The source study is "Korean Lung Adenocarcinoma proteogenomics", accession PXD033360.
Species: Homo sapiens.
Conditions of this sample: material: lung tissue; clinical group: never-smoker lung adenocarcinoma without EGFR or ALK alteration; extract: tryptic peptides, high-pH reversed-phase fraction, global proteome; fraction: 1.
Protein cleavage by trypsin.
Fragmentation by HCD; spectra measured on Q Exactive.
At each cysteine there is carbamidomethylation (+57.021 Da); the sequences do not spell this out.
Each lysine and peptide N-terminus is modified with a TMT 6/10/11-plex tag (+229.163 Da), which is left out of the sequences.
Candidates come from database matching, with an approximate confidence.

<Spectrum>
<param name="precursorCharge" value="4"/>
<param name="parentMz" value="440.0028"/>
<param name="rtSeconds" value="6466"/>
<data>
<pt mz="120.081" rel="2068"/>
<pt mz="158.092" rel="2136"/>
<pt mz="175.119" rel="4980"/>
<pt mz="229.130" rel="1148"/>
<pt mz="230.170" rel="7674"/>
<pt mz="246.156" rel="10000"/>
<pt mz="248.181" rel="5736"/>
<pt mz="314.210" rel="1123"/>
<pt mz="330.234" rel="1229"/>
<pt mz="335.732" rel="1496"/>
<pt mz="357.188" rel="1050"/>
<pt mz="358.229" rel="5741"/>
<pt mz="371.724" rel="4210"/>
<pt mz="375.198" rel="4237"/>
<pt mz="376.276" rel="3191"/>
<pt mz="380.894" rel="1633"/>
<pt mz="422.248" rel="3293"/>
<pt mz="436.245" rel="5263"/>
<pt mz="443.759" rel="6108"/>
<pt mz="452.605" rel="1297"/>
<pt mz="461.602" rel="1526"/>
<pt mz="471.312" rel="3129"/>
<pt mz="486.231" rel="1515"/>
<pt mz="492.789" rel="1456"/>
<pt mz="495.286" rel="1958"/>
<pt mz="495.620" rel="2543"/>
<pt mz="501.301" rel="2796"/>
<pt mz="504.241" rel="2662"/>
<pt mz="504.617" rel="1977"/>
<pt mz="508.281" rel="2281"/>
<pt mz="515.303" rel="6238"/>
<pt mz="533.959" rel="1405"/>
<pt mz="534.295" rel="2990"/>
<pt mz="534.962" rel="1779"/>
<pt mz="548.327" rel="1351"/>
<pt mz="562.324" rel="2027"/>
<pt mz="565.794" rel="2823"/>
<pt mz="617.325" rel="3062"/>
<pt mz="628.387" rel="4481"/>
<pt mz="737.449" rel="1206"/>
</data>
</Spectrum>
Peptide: QLRDELRLEEAR
P(correct): 99%
Elemental formula: C71[13C]4H130N23[15N]O24; From protein: Transcriptional repressor p66-beta (GATAD2B, Q8WXI9); Taxon: Homo sapiens; Measured neutral mass: 1755.982 Da
Ion assignments: y1 +R at 175.119 | y2 +A at 246.156 | y3 +E at 375.198 | y4 +E at 504.241 | y5 +L at 617.325 | y7 2+ +LR at 443.759 | y8 2+ +E at 508.281 | y9 2+ +D at 565.794 | b1 +Q at 358.229 | b2 +L at 471.312 | b3 2+ +R at 314.210 | b4 2+ +D at 371.724 | b5 2+ +E at 436.245 | b6 2+ +L at 492.789 | b7 3+ +R at 380.894 | b9 3+ +LE at 461.602 | b10 3+ +E at 504.617 | y1-NH3 at 158.092 | y2-NH3 at 229.130 | y3-H2O at 357.188 | y4-H2O at 486.231 | b7-NH3 2+ at 562.324 | a1 at 330.234 | tag ion at 230.170